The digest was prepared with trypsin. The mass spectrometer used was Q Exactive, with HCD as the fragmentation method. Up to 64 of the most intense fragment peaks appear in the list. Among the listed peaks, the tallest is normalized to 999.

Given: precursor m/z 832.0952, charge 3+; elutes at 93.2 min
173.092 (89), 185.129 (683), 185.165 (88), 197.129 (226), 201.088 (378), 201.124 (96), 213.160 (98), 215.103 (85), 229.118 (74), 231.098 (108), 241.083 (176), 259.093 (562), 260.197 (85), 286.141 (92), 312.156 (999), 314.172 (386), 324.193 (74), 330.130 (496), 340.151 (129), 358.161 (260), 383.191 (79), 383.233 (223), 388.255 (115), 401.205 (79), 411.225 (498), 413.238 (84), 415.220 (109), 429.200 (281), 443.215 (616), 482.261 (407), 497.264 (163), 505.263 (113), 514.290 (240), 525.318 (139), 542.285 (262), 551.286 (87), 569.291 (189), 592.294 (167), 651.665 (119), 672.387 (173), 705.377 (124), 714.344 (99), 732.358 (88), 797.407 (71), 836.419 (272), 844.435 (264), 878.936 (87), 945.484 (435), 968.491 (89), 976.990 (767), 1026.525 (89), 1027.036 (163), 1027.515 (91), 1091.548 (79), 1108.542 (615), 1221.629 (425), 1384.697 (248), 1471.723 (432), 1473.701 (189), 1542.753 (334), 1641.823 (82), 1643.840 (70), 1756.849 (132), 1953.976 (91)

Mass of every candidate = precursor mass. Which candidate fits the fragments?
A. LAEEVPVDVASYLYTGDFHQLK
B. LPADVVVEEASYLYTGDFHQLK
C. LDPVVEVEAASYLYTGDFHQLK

The answer is A. b and y ions with a match: 20 for A, 12 for B and 12 for C.

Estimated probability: 99%
What each peak is:
m/z 185.129: b2
m/z 197.129: int(VP)
m/z 201.124: int(EV-CO)
m/z 215.103: int(VD)
m/z 229.118: int(EV)
m/z 231.098: int(EE-CO)
m/z 241.083: int(EE-H2O)
m/z 259.093: int(EE)
m/z 260.197: y2
m/z 286.141: int(DVA)
m/z 312.156: int(PVD)
m/z 314.172: b3
m/z 330.130: int(AEE)
m/z 340.151: int(EEV-H2O)
m/z 358.161: int(EEV)
m/z 388.255: y3
m/z 411.225: int(VPVD)
m/z 415.220: a4
m/z 429.200: int(AEEV)
m/z 443.215: b4
m/z 482.261: int(PVDVA)
m/z 514.290: a5
m/z 525.318: y4
m/z 542.285: b5
m/z 569.291: int(PVDVAS)
m/z 672.387: y5
m/z 844.435: y7
m/z 878.936: y15 2+
m/z 945.484: y8
m/z 968.491: y17-NH3 2+
m/z 976.990: y17 2+
m/z 1026.525: y18 2+
m/z 1027.036: y18 2+ isotope
m/z 1108.542: y9
m/z 1221.629: y10
m/z 1384.697: y11
m/z 1471.723: y12
m/z 1542.753: y13
m/z 1641.823: y14
m/z 1756.849: y15
Another precursor seems to contribute: AEGSDVANAVLDGADC[Carbamidomethyl]IMLSGETAK (3+), giving b2 201.088, y5 505.263, y6 592.294, y7 705.377, y8 836.419